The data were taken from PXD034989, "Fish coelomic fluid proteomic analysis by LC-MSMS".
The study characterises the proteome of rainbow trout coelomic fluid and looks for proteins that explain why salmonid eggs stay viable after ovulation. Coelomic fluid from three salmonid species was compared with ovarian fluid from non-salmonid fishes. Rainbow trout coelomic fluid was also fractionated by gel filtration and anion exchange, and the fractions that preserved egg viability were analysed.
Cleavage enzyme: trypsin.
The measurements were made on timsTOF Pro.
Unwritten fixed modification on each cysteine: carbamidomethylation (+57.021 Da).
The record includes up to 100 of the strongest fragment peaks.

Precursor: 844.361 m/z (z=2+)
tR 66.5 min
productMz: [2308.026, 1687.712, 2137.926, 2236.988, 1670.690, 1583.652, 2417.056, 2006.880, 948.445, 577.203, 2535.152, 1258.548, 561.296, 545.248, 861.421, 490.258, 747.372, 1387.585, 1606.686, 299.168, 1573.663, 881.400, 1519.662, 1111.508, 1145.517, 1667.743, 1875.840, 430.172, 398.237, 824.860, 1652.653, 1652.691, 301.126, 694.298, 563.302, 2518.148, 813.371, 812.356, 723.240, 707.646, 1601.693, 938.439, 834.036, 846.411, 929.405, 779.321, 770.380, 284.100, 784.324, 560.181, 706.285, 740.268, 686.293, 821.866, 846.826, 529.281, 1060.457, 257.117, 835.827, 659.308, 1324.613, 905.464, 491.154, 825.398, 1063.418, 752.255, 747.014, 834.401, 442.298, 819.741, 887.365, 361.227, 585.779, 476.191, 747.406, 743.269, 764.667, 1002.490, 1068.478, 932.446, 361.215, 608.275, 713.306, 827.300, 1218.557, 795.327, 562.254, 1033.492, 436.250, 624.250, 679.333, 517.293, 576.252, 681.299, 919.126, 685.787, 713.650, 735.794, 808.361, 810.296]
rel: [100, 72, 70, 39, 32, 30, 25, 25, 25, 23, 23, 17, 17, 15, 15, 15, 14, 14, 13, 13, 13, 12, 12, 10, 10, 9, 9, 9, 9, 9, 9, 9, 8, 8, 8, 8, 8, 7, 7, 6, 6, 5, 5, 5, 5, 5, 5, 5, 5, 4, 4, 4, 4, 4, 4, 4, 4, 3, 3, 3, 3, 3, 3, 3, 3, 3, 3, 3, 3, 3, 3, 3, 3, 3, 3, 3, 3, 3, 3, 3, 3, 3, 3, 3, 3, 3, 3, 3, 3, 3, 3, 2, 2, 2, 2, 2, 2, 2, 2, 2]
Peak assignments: 1687.712 precursor; 948.445 y8; 577.203 b4; 1258.548 y10; 561.296 y5; 861.421 y7; 490.258 y4; 747.372 y6; 1387.585 y11; 1573.663 y12; 1111.508 y9; 430.172 b3; 301.126 b2; 694.298 y11^2; 812.356 precursor-CH4SO^2; 723.240 b5-NH3; 284.100 b2-NH3; 560.181 b4-NH3; 740.268 b5; 686.293 y11-NH3^2 iso1; 1063.418 b8-CH4SO; 361.215 y3; 827.300 b6; 685.787 y11-NH3^2
Leading candidate: NWEM(+15.99)YSNWAESVR
Estimated probability: 99%
Next best: n/a
Mods: oxidation on M4
Theoretical neutral mass: 1686.7097 Da
Bond coverage: 10 of 12
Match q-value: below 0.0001
Protein: Complement component C7 (c7a, A0A8C9X028)
Stretches of unproven order: S11-R13